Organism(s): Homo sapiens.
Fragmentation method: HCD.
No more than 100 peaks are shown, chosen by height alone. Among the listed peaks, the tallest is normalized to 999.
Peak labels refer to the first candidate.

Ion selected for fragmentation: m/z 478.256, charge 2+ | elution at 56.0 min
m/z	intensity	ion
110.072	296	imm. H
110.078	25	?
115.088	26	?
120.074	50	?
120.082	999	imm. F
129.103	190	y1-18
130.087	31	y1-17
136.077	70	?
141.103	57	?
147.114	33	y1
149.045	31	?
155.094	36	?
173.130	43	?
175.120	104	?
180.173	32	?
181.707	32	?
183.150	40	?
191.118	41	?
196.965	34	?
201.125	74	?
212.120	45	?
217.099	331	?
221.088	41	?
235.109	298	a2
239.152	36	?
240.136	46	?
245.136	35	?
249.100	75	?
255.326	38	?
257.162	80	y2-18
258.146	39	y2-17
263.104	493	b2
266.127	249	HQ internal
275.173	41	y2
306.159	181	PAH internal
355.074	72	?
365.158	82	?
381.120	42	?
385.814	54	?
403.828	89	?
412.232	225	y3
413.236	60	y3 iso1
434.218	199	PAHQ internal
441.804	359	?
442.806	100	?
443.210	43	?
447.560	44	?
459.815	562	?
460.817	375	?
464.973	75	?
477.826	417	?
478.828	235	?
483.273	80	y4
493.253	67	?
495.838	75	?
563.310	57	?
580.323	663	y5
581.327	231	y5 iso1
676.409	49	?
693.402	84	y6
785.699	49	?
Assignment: FDLPAHQK 99%
Modifications: none; Molecular formula: C44H66N12O12; Calculated mass: 954.4923 Da; Matched intensity: 52%; Backbone bonds with an ion: 6 of 7; Protein match: Guanylate-binding protein 5 (GBP5, Q96PP8); Location: 236-243; Observed mass: 954.497 Da; Order taken from the database: F1-D2